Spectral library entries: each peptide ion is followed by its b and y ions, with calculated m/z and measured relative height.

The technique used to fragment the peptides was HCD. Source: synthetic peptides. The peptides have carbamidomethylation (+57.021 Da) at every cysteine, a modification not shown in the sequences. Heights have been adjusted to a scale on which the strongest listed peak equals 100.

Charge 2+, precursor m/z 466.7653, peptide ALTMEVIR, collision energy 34
mz=175.12 int=17 "y1+"
mz=185.13 int=24 "b2+"
mz=286.18 int=7 "b3+"
mz=288.20 int=5 "y2+"
mz=324.18 int=2 "y5++"
mz=387.27 int=19 "y3+"
mz=516.31 int=48 "y4+"
mz=647.35 int=42 "y5+"
mz=748.40 int=100 "y6+"
mz=861.49 int=2 "y7+"

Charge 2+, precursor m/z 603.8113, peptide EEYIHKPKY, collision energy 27
mz=182.08 int=7 "y1+"
mz=259.09 int=44 "b2+"
mz=310.18 int=10 "y2+"
mz=336.70 int=11 "y5++"
mz=393.24 int=10 "y6++"
mz=407.23 int=66 "y3+"
mz=422.16 int=47 "b3+"
mz=474.77 int=70 "y7++"
mz=513.27 int=100 "b8++"
mz=535.24 int=10 "b4+"
mz=535.32 int=52 "y4+"
mz=539.29 int=26 "y8++"
mz=672.38 int=79 "y5+"
mz=785.47 int=32 "y6+"
mz=800.39 int=33 "b6+"
mz=897.45 int=4 "b7+"
mz=948.53 int=38 "y7+"
mz=1025.54 int=3 "b8+"

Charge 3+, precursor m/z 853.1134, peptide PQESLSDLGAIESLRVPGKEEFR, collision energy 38
mz=175.12 int=33 "y1+"
mz=226.12 int=100 "b2+"
mz=322.19 int=55 "y2+"
mz=355.16 int=42 "b3+"
mz=383.20 int=2 "y6++"
mz=442.19 int=14 "b4+"
mz=451.23 int=15 "y3+"
mz=555.28 int=3 "b5+"
mz=580.27 int=3 "y4+"
mz=615.85 int=2 "y10++"
mz=659.37 int=18 "y11++"
mz=723.89 int=4 "y12++"
mz=765.39 int=3 "y6+"
mz=780.43 int=8 "y13++"
mz=815.95 int=5 "y14++"
mz=844.46 int=27 "y15++"
mz=862.44 int=29 "y7+"
mz=901.00 int=65 "y16++"
mz=958.52 int=13 "y17++"
mz=961.51 int=11 "y8+"
mz=1002.03 int=31 "y18++"
mz=1058.57 int=13 "y19++"
mz=1102.09 int=25 "y20++"
mz=1166.61 int=30 "y21++"
mz=1230.64 int=7 "y22++"

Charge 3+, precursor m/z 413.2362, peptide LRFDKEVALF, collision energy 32
mz=166.09 int=100 "y1+"
mz=270.19 int=8 "b2+"
mz=279.17 int=4 "y2+"
mz=330.70 int=2 "b5++"
mz=395.22 int=18 "b6++"
mz=444.75 int=16 "b7++"
mz=480.27 int=8 "b8++"
mz=532.29 int=45 "b4+"
mz=536.81 int=2 "b9++"
mz=660.38 int=21 "b5+"
mz=789.43 int=26 "b6+"
mz=888.49 int=7 "b7+"
mz=959.53 int=7 "b8+"

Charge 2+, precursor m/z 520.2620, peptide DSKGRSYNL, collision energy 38
mz=132.10 int=17 "y1+"
mz=203.07 int=8 "b2+"
mz=246.14 int=8 "y2+"
mz=272.65 int=1 "b5++"
mz=316.16 int=2 "b6++"
mz=397.69 int=34 "b7++"
mz=409.21 int=1 "y3+"
mz=419.23 int=16 "y7++"
mz=454.71 int=11 "b8++"
mz=462.75 int=14 "y8++"
mz=496.24 int=1 "y4+"
mz=544.28 int=4 "b5+"
mz=631.32 int=5 "b6+"
mz=652.34 int=6 "y5+"
mz=709.36 int=100 "y6+"
mz=794.38 int=25 "b7+"
mz=837.46 int=27 "y7+"
mz=908.42 int=14 "b8+"
mz=924.49 int=3 "y8+"

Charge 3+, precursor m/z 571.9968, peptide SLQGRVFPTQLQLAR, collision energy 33
mz=175.12 int=18 "y1+"
mz=201.12 int=19 "b2+"
mz=246.16 int=9 "y2+"
mz=271.66 int=1 "b5++"
mz=300.70 int=1 "y5++"
mz=321.19 int=2 "b6++"
mz=329.18 int=2 "b3+"
mz=359.24 int=18 "y3+"
mz=394.72 int=1 "b7++"
mz=443.25 int=3 "b8++"
mz=463.77 int=9 "y8++"
mz=487.30 int=43 "y4+"
mz=493.77 int=4 "b9++"
mz=537.31 int=3 "y9++"
mz=542.30 int=11 "b5+"
mz=557.80 int=3 "b10++"
mz=600.38 int=57 "y5+"
mz=641.37 int=18 "b6+"
mz=693.40 int=42 "y12++"
mz=728.44 int=32 "y6+"
mz=757.43 int=100 "y13++"
mz=770.44 int=1 "b14++"
mz=788.44 int=50 "b7+"
mz=829.49 int=21 "y7+"
mz=926.54 int=25 "y8+"
mz=986.54 int=8 "b9+"
mz=1073.61 int=4 "y9+"
mz=1114.60 int=7 "b10+"
mz=1172.68 int=1 "y10+"